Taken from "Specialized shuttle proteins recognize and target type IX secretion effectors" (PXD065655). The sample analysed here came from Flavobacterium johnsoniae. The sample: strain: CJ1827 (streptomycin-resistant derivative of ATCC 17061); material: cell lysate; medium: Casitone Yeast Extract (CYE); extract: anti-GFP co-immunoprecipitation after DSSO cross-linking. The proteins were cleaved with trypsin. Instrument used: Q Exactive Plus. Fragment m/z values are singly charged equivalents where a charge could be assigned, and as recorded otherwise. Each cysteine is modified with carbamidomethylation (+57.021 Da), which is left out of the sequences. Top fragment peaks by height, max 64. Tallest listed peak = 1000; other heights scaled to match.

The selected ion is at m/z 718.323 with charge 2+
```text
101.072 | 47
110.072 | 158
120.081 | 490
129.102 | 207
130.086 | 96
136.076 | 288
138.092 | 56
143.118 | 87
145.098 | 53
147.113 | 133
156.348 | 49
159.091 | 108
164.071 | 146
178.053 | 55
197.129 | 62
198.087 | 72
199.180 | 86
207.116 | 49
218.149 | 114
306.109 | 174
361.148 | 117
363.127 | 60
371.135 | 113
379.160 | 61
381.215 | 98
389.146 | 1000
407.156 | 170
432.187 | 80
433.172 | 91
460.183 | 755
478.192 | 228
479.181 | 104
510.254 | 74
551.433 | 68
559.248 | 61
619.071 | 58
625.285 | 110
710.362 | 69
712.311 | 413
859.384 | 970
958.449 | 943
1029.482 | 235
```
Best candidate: (+27.99)-YNTAVFSDEYAK - probable
Molecular formula: C65H90N14O23; Explained intensity: 80%; Bonds covered: 10 of 11; Measured neutral mass: 1434.631 Da
Peak labels:
F immonium 120.081
y1-18 129.102
y1-17 130.086
Y immonium 136.076
y1 147.113
a1 164.071
y2 218.149
b2 306.109
a3 379.160
y3 381.215
b3-18 389.146
b3 407.156
b4-18 460.183
b4 478.192
y4 510.254
b5-18 559.248
y5 625.285
y6 712.311
y7 859.384
y8 958.449
y9 1029.482